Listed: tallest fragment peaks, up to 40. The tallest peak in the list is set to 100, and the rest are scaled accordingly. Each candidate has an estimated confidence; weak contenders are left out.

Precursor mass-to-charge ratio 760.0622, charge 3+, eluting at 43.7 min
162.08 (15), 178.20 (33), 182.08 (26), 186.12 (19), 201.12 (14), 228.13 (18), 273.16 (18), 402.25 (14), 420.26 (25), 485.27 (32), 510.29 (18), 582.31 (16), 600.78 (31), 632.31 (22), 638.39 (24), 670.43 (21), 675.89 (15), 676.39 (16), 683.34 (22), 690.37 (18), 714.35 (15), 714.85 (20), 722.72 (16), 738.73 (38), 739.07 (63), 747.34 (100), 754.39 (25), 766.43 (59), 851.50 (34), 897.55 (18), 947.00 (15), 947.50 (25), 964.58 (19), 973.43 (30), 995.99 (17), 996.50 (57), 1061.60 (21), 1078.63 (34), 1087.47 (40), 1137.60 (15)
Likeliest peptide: [+42.0106]-ASGKVM[+15.9949]DPENLNLNVKKTVY 0.99
Monoisotopic mass: 2277.1675 Da | Mass error: -1.2 ppm | Bond coverage: 12 of 19 | Taxon: Physcomitrium patens | Order not fixed by the main ion series: A1-K4, P8-E9, N14-V15, K17-V19
Annotation:
y1: 182.08
int. GK: 186.12
int. TV: 201.12
int. NL: 228.13
int. SGK: 273.16
b5: 485.27
y4: 510.29
b11²⁺: 600.78
b6: 632.31
y5: 638.39
b7-CH4SO: 683.34
b13²⁺: 714.35
b13²⁺ 13C: 714.85
parent-CH4SO³⁺: 738.73
parent-CH4SO³⁺ 13C: 739.07
b7: 747.34
parent-NH3³⁺: 754.39
y13²⁺: 766.43
y7: 851.50
y16²⁺: 947.00
y16²⁺ 13C: 947.50
y8: 964.58
b9: 973.43
y9-NH3: 1061.60
y9: 1078.63
b10: 1087.47

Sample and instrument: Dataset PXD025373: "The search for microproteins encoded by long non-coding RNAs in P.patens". Source species: Physcomitrium patens. Sample conditions: material: gametophore; extract: endogenous peptides. The spectra come from peptides that were not subjected to protease digestion. How were the spectra acquired? On Q Exactive HF, using HCD.